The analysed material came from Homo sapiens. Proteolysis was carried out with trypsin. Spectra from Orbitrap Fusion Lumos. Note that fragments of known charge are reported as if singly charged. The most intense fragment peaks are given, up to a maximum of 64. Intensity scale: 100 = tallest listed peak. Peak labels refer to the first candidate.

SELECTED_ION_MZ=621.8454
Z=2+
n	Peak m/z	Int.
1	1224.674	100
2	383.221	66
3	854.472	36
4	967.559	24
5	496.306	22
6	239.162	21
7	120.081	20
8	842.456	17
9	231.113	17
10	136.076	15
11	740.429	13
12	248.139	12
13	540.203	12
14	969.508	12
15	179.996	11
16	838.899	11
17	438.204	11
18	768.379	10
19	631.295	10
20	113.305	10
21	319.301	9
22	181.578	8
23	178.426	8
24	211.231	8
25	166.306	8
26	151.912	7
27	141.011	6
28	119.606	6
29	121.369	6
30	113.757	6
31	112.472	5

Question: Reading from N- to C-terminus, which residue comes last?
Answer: K, that is, lysine.

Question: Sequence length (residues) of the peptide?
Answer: The peptide is 10 residues long.

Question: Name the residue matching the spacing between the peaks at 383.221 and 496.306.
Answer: The distance between the peaks is 113.085, which fits the residue mass of leucine or isoleucine (L/I), 113.084.

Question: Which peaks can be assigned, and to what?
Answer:
y3	383.221
y4	496.306
y6	740.429
y7	854.472
y8	967.559
b7-H2O	842.456
a2	248.139
imm. F	120.081

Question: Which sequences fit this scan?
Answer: QFINLMLPMK(+8)
Confidence: confident

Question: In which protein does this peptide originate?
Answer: DNA-dependent protein kinase catalytic subunit (PRKDC, P78527), residues 3966 to 3975.

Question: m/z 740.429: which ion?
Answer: The peak at m/z 740.429 comes from y6, that is, the last 6 residues (LMLPMK), charge 1+.

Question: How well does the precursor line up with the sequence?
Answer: The m/z should be 621.8451 in theory, so the error is +0.5 ppm.

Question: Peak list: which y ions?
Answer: y3, y4, y6, y7 and y8.